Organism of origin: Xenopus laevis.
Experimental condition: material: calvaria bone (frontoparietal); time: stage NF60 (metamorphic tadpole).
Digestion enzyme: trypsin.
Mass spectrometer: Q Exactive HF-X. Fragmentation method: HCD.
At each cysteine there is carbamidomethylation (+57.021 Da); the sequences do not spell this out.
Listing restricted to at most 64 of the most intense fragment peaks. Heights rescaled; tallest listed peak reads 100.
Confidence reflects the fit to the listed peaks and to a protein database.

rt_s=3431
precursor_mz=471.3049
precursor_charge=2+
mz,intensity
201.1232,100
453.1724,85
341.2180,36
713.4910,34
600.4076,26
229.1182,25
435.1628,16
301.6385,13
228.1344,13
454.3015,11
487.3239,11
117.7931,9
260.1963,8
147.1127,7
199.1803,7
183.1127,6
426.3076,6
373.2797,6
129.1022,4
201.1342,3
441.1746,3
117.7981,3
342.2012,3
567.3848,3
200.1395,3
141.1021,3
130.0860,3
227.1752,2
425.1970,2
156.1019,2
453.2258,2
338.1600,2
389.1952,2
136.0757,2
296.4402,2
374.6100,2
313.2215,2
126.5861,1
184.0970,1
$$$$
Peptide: DLLLNLLK (99%)
Mass error: -0.5 ppm; Matched intensity: 63%; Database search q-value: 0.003; Precursor neutral mass: 940.595 Da
What each peak is: 147.1127 = y(1), 260.1963 = y(2), 373.2797 = y(3), 487.3239 = y(4), 600.4076 = y(5), 713.4910 = y(6), 229.1182 = b(2), 342.2012 = b(3), 129.1022 = y(1)-H2O, 130.0860 = y(1)-NH3, 201.1232 = a(2), 199.1803 = internal-LL-CO, 200.1395 = internal-LN-CO, 227.1752 = internal-LL, 228.1344 = internal-LN, 341.2180 = internal-LLN, 454.3015 = internal-LLLN